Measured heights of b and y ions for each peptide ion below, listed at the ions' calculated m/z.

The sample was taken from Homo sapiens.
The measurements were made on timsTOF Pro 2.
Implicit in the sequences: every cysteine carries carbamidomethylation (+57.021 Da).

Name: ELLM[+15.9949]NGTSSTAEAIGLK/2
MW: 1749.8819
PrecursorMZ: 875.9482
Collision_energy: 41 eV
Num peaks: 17
243.134 100 b2
317.218 80 y3
430.302 61 y4
501.340 60 y5
503.253 64 b4
617.296 47 b5
630.382 48 y6
674.318 45 b6
701.419 44 y7
802.467 36 y8
862.398 67 b8
889.499 45 y9
976.531 22 y10
1077.579 11 y11
1134.600 46 y12
1248.643 42 y13
1395.678 51 y14

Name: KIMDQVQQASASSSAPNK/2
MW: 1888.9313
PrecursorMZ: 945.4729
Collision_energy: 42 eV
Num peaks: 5
358.208 93 y3
429.246 100 y4
761.379 100 y8
1047.506 55 y11
1532.737 99 b15

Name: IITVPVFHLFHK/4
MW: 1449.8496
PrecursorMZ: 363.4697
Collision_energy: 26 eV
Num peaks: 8
227.175 100 b2
284.172 87 y2
328.223 59 b3
454.274 19 b8(2+)
544.324 45 y4
562.324 41 y9(2+)
681.383 51 y5
828.452 43 y6

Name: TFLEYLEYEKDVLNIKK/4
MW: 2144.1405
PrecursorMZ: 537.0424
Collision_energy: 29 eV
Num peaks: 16
275.208 100 y2
362.207 73 b3
415.261 47 y7(2+)
491.250 64 b4
502.335 81 y4
625.361 60 y10(2+)
654.313 71 b5
689.882 68 y11(2+)
716.338 77 b11(2+)
746.424 72 y12(2+)
767.397 30 b6
827.956 57 y13(2+)
829.514 69 y7
892.477 61 y14(2+)
949.019 66 y15(2+)
957.609 43 y8

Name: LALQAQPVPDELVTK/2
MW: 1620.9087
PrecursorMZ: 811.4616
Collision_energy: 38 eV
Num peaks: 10
347.229 35 y3
497.308 51 b5
589.356 68 y5
625.367 55 b6
801.435 58 y7
821.488 33 b8
900.504 48 y8
997.556 100 y9
1125.615 43 y10
1196.652 45 y11

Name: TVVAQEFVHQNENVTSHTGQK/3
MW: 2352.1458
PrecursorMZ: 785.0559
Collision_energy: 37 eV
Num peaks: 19
300.192 55 b3
371.229 31 b4
433.241 26 y4
486.249 83 y9(2+)
499.287 31 b5
506.267 47 b9(2+)
570.296 29 b10(2+)
627.317 17 b11(2+)
740.350 39 y13(2+)
758.379 34 y7
775.398 28 b7
789.885 51 y14(2+)
857.448 38 y8
863.419 30 y15(2+)
927.940 37 y16(2+)
971.490 29 y9
991.969 43 y17(2+)
1027.488 44 y18(2+)
1077.022 100 y19(2+)

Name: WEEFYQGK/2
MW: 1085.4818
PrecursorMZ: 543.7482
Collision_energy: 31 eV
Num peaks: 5
332.193 100 y3
495.256 47 y4
642.325 89 y5
771.367 62 y6
900.410 48 y7

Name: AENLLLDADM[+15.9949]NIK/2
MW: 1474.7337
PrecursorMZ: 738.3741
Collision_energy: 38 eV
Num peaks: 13
315.130 100 b3
428.214 76 b4
521.275 55 y4
541.298 60 b5
636.302 59 y5
654.382 59 b6
707.339 68 y6
769.409 34 b7
822.366 90 y7
935.450 68 y8
1048.534 68 y9
1161.618 74 y10
1275.661 45 y11